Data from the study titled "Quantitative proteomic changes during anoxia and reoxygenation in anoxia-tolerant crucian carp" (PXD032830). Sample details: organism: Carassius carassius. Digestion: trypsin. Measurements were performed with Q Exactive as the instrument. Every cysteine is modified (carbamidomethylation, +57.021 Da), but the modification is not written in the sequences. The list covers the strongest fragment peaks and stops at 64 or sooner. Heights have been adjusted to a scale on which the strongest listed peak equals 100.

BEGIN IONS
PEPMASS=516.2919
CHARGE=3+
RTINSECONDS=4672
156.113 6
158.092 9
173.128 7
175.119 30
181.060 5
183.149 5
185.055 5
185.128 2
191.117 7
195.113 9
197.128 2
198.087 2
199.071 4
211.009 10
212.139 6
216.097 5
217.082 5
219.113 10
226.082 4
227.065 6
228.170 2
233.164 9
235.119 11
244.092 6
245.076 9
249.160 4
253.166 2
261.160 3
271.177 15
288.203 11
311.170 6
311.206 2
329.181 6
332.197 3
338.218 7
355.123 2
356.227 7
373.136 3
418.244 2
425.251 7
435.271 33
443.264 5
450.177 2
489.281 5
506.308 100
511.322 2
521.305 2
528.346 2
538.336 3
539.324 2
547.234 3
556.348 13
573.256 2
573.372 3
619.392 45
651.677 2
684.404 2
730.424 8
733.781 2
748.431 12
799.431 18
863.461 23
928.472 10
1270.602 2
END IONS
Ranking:
* KVQSLQDEIAFIR: 99%
Elemental formula: C69H115N19O21; Monoisotopic mass: 1545.8515 Da; Precursor mass error: +1.5 ppm; Stretches of unproven order: K1-V2
Annotated peaks:
y4	506.308
y5	619.392
y3	435.271
y1	175.119
y7	863.461
b7	799.431
y2-NH3	271.177
b5	556.348
y6	748.431
y2	288.203
int(AF)	219.113
b8	928.472
int(DE)	245.076
int(FI-CO)	233.164
y1-NH3	158.092
y6-H2O	730.424
b4-H2O	425.251
b3	356.227
int(AF-CO)	191.117
b3-H2O	338.218
int(QSL)	329.181
int(QD)	244.092
int(QSL-H2O)	311.170
int(DE-H2O)	227.065
int(DE-CO)	217.082
b4	443.264
y4-NH3	489.281
int(QS)	216.097
int(QDE)	373.136
b5-H2O	538.336
int(IAF)	332.197
int(FI)	261.160
y3-NH3	418.244
int(QDE-H2O)	355.123
int(QS-H2O)	198.087
int(IA)	185.128
b6	684.404
a5	528.346
b2	228.170